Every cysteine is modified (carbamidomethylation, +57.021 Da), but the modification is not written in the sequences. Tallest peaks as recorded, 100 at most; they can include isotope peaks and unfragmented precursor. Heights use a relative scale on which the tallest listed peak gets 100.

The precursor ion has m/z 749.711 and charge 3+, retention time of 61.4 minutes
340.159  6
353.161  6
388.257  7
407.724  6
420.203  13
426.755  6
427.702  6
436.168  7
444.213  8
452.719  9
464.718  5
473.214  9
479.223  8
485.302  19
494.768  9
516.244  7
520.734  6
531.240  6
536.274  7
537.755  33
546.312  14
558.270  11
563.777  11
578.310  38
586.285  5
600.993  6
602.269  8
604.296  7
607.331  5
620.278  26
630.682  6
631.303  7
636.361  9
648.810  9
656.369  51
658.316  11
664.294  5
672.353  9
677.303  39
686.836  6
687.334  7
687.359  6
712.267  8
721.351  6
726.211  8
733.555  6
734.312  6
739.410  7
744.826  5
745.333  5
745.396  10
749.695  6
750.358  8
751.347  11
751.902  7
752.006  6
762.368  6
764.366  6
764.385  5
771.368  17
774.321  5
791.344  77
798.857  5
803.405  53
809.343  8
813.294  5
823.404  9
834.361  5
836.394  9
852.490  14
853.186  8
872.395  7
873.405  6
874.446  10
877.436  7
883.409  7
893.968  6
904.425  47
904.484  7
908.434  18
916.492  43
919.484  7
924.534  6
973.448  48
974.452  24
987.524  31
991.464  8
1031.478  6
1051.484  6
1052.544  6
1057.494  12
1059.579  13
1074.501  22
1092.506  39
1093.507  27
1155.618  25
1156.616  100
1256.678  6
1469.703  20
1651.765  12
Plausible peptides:
1. HFSTFGNLSTPAAIM(ox)GNPAVAK | 99%
Modifications: oxidation on M15 | Formula: C100H155N27O30S | Intensity explained: 55% | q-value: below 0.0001 | Order not fixed by the main ion series: H1-T4, P11-A12, G16-N17, A19-K22
Ions assigned:
y4 388.257
y5 485.302
y7 656.369
y8 803.405
y9 916.492
y10 987.524
y12 1155.618
y12++ 578.310
y13 1256.678
y14++ 672.353
b4 473.214
b5 620.278
b6 677.303
b7 791.344
b8 904.425
b8++ 452.719
b9 991.464
b10 1092.506
y8-CH4SO 739.410
y9-CH4SO 852.490
y12-CH4SO++ 546.312
b5-H2O 602.269
b7-NH3 774.321
b8-NH3++ 444.213
b9-H2O 973.448
b10-H2O 1074.501
b10-H2O++ 537.755
b11-H2O++ 586.285
GNPA internal 340.159
b9-H2O isotope 974.452
b10 isotope 1093.507

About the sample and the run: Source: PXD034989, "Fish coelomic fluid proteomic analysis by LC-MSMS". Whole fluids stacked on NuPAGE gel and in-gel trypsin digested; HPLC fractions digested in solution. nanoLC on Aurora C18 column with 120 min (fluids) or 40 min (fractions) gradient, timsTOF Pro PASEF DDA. The sample was digested using trypsin. Run on timsTOF Pro.